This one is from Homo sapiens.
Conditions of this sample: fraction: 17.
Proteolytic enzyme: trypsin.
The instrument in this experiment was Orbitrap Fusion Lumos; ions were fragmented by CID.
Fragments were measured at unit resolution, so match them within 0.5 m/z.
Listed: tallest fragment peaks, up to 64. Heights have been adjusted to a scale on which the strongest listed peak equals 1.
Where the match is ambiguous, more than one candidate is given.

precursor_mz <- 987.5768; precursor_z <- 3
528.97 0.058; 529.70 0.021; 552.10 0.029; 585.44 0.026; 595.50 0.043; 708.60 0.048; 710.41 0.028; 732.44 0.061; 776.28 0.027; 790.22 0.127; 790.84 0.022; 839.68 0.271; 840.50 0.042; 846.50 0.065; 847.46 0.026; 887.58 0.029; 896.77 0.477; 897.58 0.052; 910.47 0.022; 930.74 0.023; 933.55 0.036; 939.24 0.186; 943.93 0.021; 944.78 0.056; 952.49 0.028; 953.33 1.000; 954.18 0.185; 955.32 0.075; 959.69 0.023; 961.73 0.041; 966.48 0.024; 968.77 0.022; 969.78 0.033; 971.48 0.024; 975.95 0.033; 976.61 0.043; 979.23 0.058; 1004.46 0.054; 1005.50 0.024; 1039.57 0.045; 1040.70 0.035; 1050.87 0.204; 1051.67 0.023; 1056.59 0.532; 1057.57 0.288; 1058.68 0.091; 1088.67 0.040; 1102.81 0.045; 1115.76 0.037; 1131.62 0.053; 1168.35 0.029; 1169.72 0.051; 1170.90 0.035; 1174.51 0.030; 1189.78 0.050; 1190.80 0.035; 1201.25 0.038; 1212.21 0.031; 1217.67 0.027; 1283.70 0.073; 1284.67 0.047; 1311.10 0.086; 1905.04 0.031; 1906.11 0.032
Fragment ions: 732.44 is y(5) | 846.50 is y(6) | 959.69 is y(7) | 1056.59 is y(8) | 528.97 is y(8)²⁺ | 1169.72 is y(9) | 585.44 is y(9)²⁺ | 1283.70 is y(10) | 1102.81 is b(6) | 1189.78 is b(7) | 595.50 is b(7)²⁺ | 708.60 is b(9)²⁺ | 790.22 is b(10)²⁺ | 839.68 is b(11)²⁺ | 896.77 is b(12)²⁺ | 1905.04 is b(13) | 953.33 is b(13)²⁺ | 939.24 is b(20)³⁺ | 1039.57 is y(8)-NH3 | 847.46 is y(6)+i | 1040.70 is y(8)-NH3+i | 1057.57 is y(8)+i | 1170.90 is y(9)+i | 1190.80 is b(7)+i | 1284.67 is y(10)+i | 1906.11 is b(13)+i
Sequences that fit:
* [+229.1629]-LK[+229.1629]AFLASPEYVNLPINGNGK[+229.1629]Q | 99%
Modifications: a TMT 6/10/11-plex tag on the N-terminus, a TMT 6/10/11-plex tag on K2 and a TMT 6/10/11-plex tag on K20; Calculated monoisotopic mass: 2959.7104 Da; Mass error: -0.6 ppm; Backbone bonds with an ion: 11 of 20; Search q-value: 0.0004; Protein: Glutathione S-transferase P (GSTP1, P09211); Organism: Homo sapiens